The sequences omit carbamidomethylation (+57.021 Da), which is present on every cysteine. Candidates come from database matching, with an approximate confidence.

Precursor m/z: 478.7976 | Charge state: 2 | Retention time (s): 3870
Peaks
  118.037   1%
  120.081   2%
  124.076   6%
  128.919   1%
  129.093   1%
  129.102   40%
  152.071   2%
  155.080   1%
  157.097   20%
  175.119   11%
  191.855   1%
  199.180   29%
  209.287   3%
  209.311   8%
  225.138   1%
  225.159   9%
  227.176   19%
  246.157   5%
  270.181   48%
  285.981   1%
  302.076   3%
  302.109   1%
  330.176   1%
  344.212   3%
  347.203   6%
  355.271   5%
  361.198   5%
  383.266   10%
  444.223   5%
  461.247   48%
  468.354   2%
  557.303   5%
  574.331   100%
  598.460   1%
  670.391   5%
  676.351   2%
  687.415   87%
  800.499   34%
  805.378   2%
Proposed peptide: GVILLNTAR
Confidence: firm, 99%
Modified residues: none | Molecular formula: C42H77N13O12 | Precursor error: -0.9 ppm
Fragment matches: 129.102 = a2, 157.097 = b2, 175.119 = y1, 199.180 = internal IL-CO, 227.176 = internal IL, 246.157 = y2, 270.181 = b3, 330.176 = y3-NH3, 344.212 = y6 2+, 347.203 = y3, 355.271 = a4, 383.266 = b4, 444.223 = y4-NH3, 461.247 = y4, 557.303 = y5-NH3, 574.331 = y5, 670.391 = y6-NH3, 687.415 = y6, 800.499 = y7

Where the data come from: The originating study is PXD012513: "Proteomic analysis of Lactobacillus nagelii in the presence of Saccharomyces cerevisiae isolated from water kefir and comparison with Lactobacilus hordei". The protein sample was treated with trypsin for digestion. The spectra come from Q Exactive HF, and fragmentation was by HCD.